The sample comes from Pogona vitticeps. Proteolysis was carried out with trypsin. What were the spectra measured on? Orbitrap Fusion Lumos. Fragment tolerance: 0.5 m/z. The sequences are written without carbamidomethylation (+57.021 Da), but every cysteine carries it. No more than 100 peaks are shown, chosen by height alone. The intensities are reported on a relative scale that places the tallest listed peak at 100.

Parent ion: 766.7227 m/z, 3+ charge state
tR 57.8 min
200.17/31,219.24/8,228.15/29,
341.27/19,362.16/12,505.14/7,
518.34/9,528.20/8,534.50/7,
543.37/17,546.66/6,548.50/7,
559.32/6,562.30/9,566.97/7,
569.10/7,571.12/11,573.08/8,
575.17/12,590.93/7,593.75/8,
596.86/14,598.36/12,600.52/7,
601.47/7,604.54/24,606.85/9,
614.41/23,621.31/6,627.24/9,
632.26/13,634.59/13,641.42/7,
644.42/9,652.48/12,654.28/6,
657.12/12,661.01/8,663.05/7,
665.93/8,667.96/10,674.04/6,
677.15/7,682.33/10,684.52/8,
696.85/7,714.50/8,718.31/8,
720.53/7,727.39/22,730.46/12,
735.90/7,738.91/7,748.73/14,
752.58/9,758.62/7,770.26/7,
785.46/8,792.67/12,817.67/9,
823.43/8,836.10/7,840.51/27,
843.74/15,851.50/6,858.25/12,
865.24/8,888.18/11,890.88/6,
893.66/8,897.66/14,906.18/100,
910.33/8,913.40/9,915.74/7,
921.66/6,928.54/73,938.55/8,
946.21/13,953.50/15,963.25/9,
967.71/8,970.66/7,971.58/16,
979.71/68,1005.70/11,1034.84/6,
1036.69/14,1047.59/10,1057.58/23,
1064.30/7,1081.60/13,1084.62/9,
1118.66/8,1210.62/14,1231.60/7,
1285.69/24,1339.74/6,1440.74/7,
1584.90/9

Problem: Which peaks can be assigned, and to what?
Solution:
200.17: a2
228.15: b2
341.27: b3
543.37: y4
596.86: y10-H2O(2+)
604.54: y16(3+)
614.41: y5
714.50: b6
727.39: y6
823.43: y7-NH3
840.51: y7
906.18: y16(2+)
953.50: y8
970.66: y17-H2O(2+)
979.71: y17(2+)
1081.60: y9
1210.62: y10
1339.74: y11
1584.90: y14

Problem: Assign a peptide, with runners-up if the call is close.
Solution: NIIFPEGSTEEQILLACHAR [secure, 99%]